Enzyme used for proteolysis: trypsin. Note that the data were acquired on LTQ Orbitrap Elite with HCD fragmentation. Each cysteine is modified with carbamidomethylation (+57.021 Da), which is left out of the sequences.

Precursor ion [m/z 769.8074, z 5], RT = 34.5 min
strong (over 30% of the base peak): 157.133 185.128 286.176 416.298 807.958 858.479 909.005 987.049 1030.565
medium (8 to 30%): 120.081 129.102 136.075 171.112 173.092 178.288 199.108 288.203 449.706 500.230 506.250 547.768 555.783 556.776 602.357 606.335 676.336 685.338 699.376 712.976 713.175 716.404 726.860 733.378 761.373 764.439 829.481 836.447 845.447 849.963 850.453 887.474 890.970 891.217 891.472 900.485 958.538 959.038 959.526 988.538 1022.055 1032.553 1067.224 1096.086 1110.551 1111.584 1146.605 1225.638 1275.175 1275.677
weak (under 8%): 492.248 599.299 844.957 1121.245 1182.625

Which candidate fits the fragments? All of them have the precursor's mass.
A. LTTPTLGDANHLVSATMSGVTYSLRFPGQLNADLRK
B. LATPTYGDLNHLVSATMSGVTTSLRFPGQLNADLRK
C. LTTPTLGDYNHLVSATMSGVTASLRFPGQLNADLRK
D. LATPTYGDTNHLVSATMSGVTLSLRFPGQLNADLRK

B, peptide LATPTYGDLNHLVSATMSGVTTSLRFPGQLNADLRK.

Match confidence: 99%
Peaks accounted for: y3 = 416.30, y5 = 602.36, y6 = 716.40, y7 = 829.48, y13++ = 764.44, y14++ = 807.96, y15++ = 858.48, y16++ = 909.01, y16+++ = 606.34, y17++ = 958.54, y18++ = 987.05, y19++ = 1030.57, y20++ = 1096.09, y21++ = 1146.61, y23++ = 1225.64, y24++ = 1275.18, y24+++ = 850.45, y31+++ = 1121.25, b2 = 185.13, b3 = 286.18, y1-H2O = 129.10, y6-NH3 = 699.38, y15-NH3++ = 849.96, y16-NH3++ = 900.49, y19-NH3++ = 1022.06, a2 = 157.13, TP-CO internal = 171.11, AT internal = 173.09, TP internal = 199.11, Imm-F = 120.08, Imm-Y = 136.08, y17++ iso1 = 959.04, y24++ iso1 = 1275.68